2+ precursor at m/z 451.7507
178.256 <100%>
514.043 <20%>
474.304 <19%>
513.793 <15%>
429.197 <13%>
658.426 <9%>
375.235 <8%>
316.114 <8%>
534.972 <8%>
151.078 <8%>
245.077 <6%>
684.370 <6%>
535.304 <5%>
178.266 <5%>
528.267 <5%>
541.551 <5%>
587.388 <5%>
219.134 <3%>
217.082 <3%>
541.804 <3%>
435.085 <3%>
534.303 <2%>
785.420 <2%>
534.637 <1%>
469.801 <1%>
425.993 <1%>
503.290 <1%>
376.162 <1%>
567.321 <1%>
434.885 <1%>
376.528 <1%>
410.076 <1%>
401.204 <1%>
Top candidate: DEALVRTV
Match confidence: 99%
Modified residues: none
Calculated monoisotopic mass: 901.4869 Da
Backbone bonds with an ion: 6 of 7
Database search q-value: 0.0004
Protein match: Ubiquitin-like modifier-activating enzyme 7 (UBA7, P41226)
Organism: Homo sapiens
Stretches of unproven order: D1-E2
Explained peaks:
219.134  y2
375.235  y3
474.304  y4
587.388  y5
658.426  y6
245.077  b2
316.114  b3
429.197  b4
528.267  b5
684.370  b6
785.420  b7
217.082  a2
401.204  a4

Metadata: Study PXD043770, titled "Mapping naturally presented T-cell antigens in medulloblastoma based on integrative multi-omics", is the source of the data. The sample comes from Homo sapiens. No protease step here; the peptides were measured undigested. The measurements used Orbitrap Fusion Lumos as the mass spectrometer and CID for fragmentation.